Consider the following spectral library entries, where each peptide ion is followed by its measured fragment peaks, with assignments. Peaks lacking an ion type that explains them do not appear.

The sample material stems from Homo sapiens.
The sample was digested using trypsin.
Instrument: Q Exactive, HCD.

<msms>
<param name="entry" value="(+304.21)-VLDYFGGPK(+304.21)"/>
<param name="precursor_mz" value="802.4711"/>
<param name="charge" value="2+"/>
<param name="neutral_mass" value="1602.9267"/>
<peaks>
<Peak peak_mz="404.283" rel_int="999" annotation="b1"/>
<Peak peak_mz="632.394" rel_int="944" annotation="b3"/>
<Peak peak_mz="662.416" rel_int="600" annotation="y4"/>
<Peak peak_mz="376.288" rel_int="539" annotation="a1"/>
<Peak peak_mz="548.373" rel_int="523" annotation="y2"/>
<Peak peak_mz="305.214" rel_int="504" annotation="cleaved tag"/>
<Peak peak_mz="451.321" rel_int="355" annotation="y1"/>
<Peak peak_mz="605.395" rel_int="352" annotation="y3"/>
<Peak peak_mz="795.458" rel_int="325" annotation="b4"/>
<Peak peak_mz="517.367" rel_int="241" annotation="b2"/>
<Peak peak_mz="809.485" rel_int="234" annotation="y5"/>
<Peak peak_mz="942.526" rel_int="176" annotation="b5"/>
<Peak peak_mz="972.553" rel_int="144" annotation="y6"/>
<Peak peak_mz="999.548" rel_int="127" annotation="b6"/>
<Peak peak_mz="1056.567" rel_int="126" annotation="b7"/>
<Peak peak_mz="767.463" rel_int="125" annotation="a4"/>
<Peak peak_mz="136.076" rel_int="121" annotation="imm(Y)"/>
<Peak peak_mz="1200.658" rel_int="121" annotation="y8"/>
<Peak peak_mz="1087.576" rel_int="97" annotation="y7"/>
<Peak peak_mz="120.081" rel_int="91" annotation="imm(F)"/>
<Peak peak_mz="914.532" rel_int="85" annotation="a5"/>
</peaks>
</msms>
ID confidence: high

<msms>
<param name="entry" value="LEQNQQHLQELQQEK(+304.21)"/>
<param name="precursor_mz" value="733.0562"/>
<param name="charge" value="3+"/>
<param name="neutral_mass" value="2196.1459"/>
<peaks>
<Peak peak_mz="451.320" rel_int="999" annotation="y1"/>
<Peak peak_mz="580.363" rel_int="519" annotation="y2"/>
<Peak peak_mz="101.071" rel_int="509" annotation="imm(Q)"/>
<Peak peak_mz="215.139" rel_int="476" annotation="a2"/>
<Peak peak_mz="708.422" rel_int="419" annotation="y3"/>
<Peak peak_mz="110.072" rel_int="404" annotation="imm(H)"/>
<Peak peak_mz="305.214" rel_int="306" annotation="cleaved tag"/>
<Peak peak_mz="691.397" rel_int="235" annotation="y3-NH3"/>
<Peak peak_mz="243.134" rel_int="227" annotation="b2"/>
<Peak peak_mz="240.098" rel_int="221" annotation="internal EQ-H2O"/>
<Peak peak_mz="878.408" rel_int="207" annotation="b7"/>
<Peak peak_mz="102.055" rel_int="200" annotation="imm(E)"/>
<Peak peak_mz="819.452" rel_int="163" annotation="y4-NH3"/>
<Peak peak_mz="258.109" rel_int="151" annotation="internal EQ"/>
<Peak peak_mz="242.150" rel_int="147" annotation="internal LQ"/>
<Peak peak_mz="562.353" rel_int="136" annotation="y2-H2O"/>
<Peak peak_mz="836.481" rel_int="134" annotation="y4"/>
<Peak peak_mz="860.404" rel_int="117" annotation="b7-H2O"/>
<Peak peak_mz="1248.601" rel_int="117" annotation="b10"/>
<Peak peak_mz="251.150" rel_int="114" annotation="internal HL"/>
<Peak peak_mz="371.168" rel_int="111" annotation="internal QNQ"/>
<Peak peak_mz="861.388" rel_int="110" annotation="b7-NH3"/>
<Peak peak_mz="991.499" rel_int="109" annotation="b8"/>
<Peak peak_mz="243.110" rel_int="109" annotation="internal QN"/>
<Peak peak_mz="371.193" rel_int="102" annotation="b3"/>
<Peak peak_mz="850.421" rel_int="93" annotation="a7"/>
<Peak peak_mz="409.738" rel_int="84" annotation="y4-H2O(2+)"/>
<Peak peak_mz="1119.550" rel_int="82" annotation="b9"/>
<Peak peak_mz="508.253" rel_int="80" annotation="internal HLQE"/>
<Peak peak_mz="223.156" rel_int="79" annotation="internal HL-CO"/>
<Peak peak_mz="281.680" rel_int="77" annotation="y2-H2O(2+)"/>
<Peak peak_mz="353.183" rel_int="76" annotation="b3-H2O"/>
<Peak peak_mz="225.124" rel_int="75" annotation="b2-H2O"/>
</peaks>
</msms>
ID confidence: high